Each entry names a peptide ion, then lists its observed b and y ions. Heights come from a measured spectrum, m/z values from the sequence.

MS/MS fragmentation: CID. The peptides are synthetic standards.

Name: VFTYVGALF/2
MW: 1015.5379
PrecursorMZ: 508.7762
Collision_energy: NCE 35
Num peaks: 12
166.086 44 y1
247.144 6 b2
279.170 33 y2
348.192 7 b3
350.207 7 y3
407.229 100 y4
610.324 96 b5
667.345 9 b6
669.361 8 y6
738.382 36 b7
770.408 4 y7
851.466 68 b8

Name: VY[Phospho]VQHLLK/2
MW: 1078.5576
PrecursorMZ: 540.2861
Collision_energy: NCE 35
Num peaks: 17
260.197 28 y2
343.105 78 b2
354.149 5 b5++
369.237 2 y6++
373.281 14 y3
410.691 24 b6++
442.174 24 b3
467.233 17 b7++
490.752 69 y7++
510.340 41 y4
570.232 11 b4
638.398 28 y5
707.291 23 b5
737.467 100 y6
820.375 70 b6
933.459 74 b7
980.497 11 y7

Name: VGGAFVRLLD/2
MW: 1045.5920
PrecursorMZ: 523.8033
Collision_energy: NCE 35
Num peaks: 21
157.097 1 b2
214.119 4 b3
247.129 6 y2
285.156 9 b4
360.213 3 y3
381.729 2 y6++
400.742 7 b8++
432.224 19 b5
445.758 9 y8++
457.285 100 b9++
474.269 6 y9++
516.314 17 y4
531.293 3 b6
615.382 37 y5
687.394 13 b7
762.451 42 y6
800.478 24 b8
833.488 3 y7
890.509 12 y8
913.562 7 b9
947.531 9 y9

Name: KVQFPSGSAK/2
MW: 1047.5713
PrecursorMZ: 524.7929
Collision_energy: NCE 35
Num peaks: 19
218.150 3 y2
228.171 15 b2
273.648 3 y6++
305.182 2 y3
356.229 7 b3
362.203 5 y4
411.211 4 y8++
449.235 5 y5
460.745 7 y9++
503.298 31 b4
546.288 74 y6
600.350 1 b5
687.382 2 b6
693.357 93 y7
744.404 3 b7
821.415 97 y8
831.436 8 b8
902.473 31 b9
920.484 100 y9

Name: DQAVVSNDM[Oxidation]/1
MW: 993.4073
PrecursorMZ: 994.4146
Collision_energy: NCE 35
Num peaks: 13
281.080 2 y2
315.130 8 b3
395.123 7 y3
414.198 26 b4
482.155 100 y4
513.267 54 b5
581.224 90 y5
600.299 19 b6
680.292 34 y6
714.342 12 b7
751.329 32 y7
829.369 46 b8
879.388 6 y8

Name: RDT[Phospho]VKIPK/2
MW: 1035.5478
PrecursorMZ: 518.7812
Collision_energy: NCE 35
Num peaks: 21
147.113 3 y1
243.176 5 y4++
244.166 100 y2
272.135 26 b2
276.613 15 b4++
292.710 4 y5++
340.660 6 b5++
357.250 36 y3
383.217 8 y6++
397.202 19 b6++
440.731 17 y7++
445.728 26 b7++
453.149 30 b3
485.345 40 y4
552.218 6 b4
584.413 48 y5
680.313 33 b5
765.427 15 y6
793.397 24 b6
880.454 2 y7
890.450 11 b7

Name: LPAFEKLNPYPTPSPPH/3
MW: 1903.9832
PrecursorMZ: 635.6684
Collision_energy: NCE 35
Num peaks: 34
211.144 2 b2
253.130 3 y2
267.637 3 y5++
282.181 1 b3
350.182 16 y3
366.687 15 y7++
400.239 1 b7++
429.250 2 b4
437.214 2 y4
448.219 3 y8++
457.261 2 b8++
496.745 5 y9++
505.787 8 b9++
534.267 19 y5
553.767 5 y10++
558.292 6 b5
587.319 64 b10++
610.309 8 y11++
674.356 4 y12++
686.387 17 b6
732.367 100 y7
738.878 5 y13++
778.411 7 b14++
799.471 3 b7
812.412 12 y14++
826.938 3 b15++
847.930 34 y15++
875.464 10 b16++
895.431 2 y8
896.457 8 y16++
913.514 8 b8
992.484 6 y9
1106.526 2 y10
1173.630 11 b10

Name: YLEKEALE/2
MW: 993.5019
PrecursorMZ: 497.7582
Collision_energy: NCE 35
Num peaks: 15
148.060 7 y1
261.145 6 y2
277.155 33 b2
359.685 3 y6++
406.197 6 b3
416.227 4 y7++
424.232 5 b7++
461.224 7 y4
534.292 3 b4
589.319 14 y5
663.335 2 b5
718.362 100 y6
734.372 14 b6
831.446 6 y7
847.456 51 b7

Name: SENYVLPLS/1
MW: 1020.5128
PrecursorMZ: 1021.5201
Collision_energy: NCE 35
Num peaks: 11
316.187 2 y3
429.271 15 y4
494.188 2 b4
528.339 2 y5
593.257 9 b5
691.403 2 y6
706.341 100 b6
803.393 5 b7
805.445 3 y7
916.477 58 b8
934.488 1 y8

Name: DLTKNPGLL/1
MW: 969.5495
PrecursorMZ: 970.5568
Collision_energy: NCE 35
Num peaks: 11
330.166 5 b3
399.260 9 y4
458.261 11 b4
513.303 17 y5
572.304 100 b5
641.398 10 y6
669.357 2 b6
726.378 5 b7
742.446 10 y7
839.462 74 b8
855.530 20 y8

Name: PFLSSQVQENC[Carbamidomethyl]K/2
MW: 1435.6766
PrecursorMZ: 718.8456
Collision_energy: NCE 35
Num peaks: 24
245.128 27 b2
307.143 7 y2
358.213 24 b3
421.186 22 y3
445.245 11 b4
496.727 4 y8++
532.277 11 b5
540.243 2 y9++
550.229 30 y4
596.785 12 y10++
660.335 25 b6
670.319 7 y11++
678.288 49 y5
759.404 32 b7
777.356 43 y6
887.462 19 b8
905.415 20 y7
992.447 50 y8
1016.505 19 b9
1079.479 100 y9
1130.548 11 b10
1192.563 72 y10
1290.578 6 b11
1339.631 6 y11

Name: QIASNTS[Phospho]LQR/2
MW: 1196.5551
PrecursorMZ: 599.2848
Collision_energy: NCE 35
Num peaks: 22
175.119 13 y1
242.150 38 b2
303.178 46 y2
313.187 14 b3
342.657 1 y5++
399.679 6 y6++
400.219 5 b4
416.262 22 y3
443.195 56 y7++
478.714 100 y8++
514.262 9 b5
535.255 33 y9++
583.260 58 y4
615.310 2 b6
684.308 55 y5
782.308 6 b7
798.351 43 y6
885.383 62 y7
895.392 3 b8
956.420 87 y8
1023.451 5 b9
1069.504 4 y9